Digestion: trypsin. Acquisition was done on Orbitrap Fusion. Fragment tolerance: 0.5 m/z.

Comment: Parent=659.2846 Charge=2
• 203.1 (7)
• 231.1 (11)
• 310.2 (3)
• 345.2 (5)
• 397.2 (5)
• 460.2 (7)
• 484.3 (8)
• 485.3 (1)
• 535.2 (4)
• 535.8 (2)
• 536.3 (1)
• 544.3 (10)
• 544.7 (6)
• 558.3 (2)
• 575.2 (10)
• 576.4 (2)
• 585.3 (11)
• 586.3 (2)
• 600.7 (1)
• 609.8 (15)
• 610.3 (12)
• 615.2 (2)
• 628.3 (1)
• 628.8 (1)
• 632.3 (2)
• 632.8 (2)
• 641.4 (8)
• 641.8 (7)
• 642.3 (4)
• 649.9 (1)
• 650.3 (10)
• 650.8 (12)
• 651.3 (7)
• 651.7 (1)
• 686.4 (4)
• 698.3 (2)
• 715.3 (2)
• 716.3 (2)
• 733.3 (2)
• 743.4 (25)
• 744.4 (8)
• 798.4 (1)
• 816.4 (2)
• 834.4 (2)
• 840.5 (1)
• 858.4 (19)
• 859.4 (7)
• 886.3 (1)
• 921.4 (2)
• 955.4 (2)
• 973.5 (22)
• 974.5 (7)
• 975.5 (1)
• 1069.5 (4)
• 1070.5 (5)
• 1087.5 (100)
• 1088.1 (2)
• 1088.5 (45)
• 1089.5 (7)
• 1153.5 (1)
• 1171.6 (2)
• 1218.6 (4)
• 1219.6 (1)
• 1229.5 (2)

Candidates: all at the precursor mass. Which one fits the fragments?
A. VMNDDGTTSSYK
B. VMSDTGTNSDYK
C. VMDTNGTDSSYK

The peptide is VMNDDGTTSSYK (A).

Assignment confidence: almost certain
Assignments: a2 at 203.1, b2 at 231.1, y2 at 310.2, b3 at 345.2, y3 at 397.2, b4 at 460.2, y4 at 484.3, y4 isotope at 485.3, y10-H2O 2+ at 535.2, y10 2+ at 544.3, b5 at 575.2, b5 isotope at 576.4, y5 at 585.3, y5 isotope at 586.3, y11 2+ at 609.8, b6 at 632.3, prec-H2O 2+ at 650.3, y6 at 686.4, b7-H2O at 715.3, b7-NH3 at 716.3, b7 at 733.3, y7 at 743.4, y7 isotope at 744.4, b8 at 834.4, y8 at 858.4, y8 isotope at 859.4, y9 at 973.5, y9 isotope at 974.5, y10-H2O at 1069.5, y10-NH3 at 1070.5, y10 at 1087.5, y11 at 1218.6, y11 isotope at 1219.6